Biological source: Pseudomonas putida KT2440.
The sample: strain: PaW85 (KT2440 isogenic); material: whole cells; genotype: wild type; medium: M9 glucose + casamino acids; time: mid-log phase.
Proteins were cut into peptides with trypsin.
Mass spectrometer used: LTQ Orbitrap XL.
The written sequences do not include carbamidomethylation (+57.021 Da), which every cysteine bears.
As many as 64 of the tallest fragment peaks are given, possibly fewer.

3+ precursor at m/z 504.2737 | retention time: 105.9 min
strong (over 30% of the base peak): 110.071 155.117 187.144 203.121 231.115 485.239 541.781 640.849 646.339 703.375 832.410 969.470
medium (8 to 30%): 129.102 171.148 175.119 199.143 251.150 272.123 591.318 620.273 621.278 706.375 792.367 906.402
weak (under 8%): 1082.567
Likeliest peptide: VMVVLHETGQLER
Confidence: 0.99
Mods: none
Bond coverage: 8 of 12
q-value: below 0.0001
Source protein: Glutathione S-transferase family protein (PP_0335, Q88QZ9)
Species: Pseudomonas putida
Order not shown by the fragments: T8-E12
Fragment matches:
ion	m/z
H immonium	110.071
internal VV-CO	171.148
y1	175.119
internal VV	199.143
a2	203.121
b2	231.115
internal LH	251.150
y8^2+	485.239
y9^2+	541.781
y10^2+	591.318
y11^2+	640.849
y6	703.375
y12^2+	706.375
y7	832.410
y8	969.470
y9	1082.567